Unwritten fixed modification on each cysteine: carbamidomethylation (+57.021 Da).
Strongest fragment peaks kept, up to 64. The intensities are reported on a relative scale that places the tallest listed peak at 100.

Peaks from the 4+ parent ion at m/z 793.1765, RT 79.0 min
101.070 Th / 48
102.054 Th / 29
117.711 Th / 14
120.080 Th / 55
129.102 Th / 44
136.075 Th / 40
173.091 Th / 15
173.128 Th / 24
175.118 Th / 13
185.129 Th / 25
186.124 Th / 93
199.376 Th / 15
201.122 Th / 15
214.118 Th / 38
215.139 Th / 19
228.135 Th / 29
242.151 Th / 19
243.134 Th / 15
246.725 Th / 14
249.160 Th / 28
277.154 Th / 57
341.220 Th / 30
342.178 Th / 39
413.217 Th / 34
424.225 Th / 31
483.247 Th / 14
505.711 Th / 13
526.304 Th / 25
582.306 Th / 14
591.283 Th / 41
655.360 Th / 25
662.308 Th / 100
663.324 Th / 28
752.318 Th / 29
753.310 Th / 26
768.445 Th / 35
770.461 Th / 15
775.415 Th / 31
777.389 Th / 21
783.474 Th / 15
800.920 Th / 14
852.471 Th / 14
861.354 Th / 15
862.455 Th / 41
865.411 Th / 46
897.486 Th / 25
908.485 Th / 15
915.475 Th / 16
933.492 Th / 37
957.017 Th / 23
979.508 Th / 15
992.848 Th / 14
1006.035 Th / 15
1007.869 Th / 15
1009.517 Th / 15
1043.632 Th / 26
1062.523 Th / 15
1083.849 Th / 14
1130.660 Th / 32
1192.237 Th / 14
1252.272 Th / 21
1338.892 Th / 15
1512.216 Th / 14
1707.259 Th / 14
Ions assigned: 175.118 [y1] | 591.283 [y5] | 662.308 [y6] | 1062.523 [y10] | 908.485 [y17++] | 214.118 [b2] | 342.178 [b3] | 413.217 [b4] | 526.304 [b5] | 186.124 [a2] | 101.070 [Imm-Q] | 102.054 [Imm-E]
Suggested sequence: NVQALEIELQSQLALKQSLEASLAETEGR picked at isotope +1 (probable)
Mods: none
Formula: C135H230N38O49
Protein: Keratin, type I cytoskeletal 10 (KRT10, P13645)
Location: 371-399
Order taken from the database: N1-V2, E6-Q12, L13-L19, E20-L23, E25-G28

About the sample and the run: The sample was obtained from Homo sapiens. Cleavage enzyme: trypsin. Fragmentation was carried out by HCD.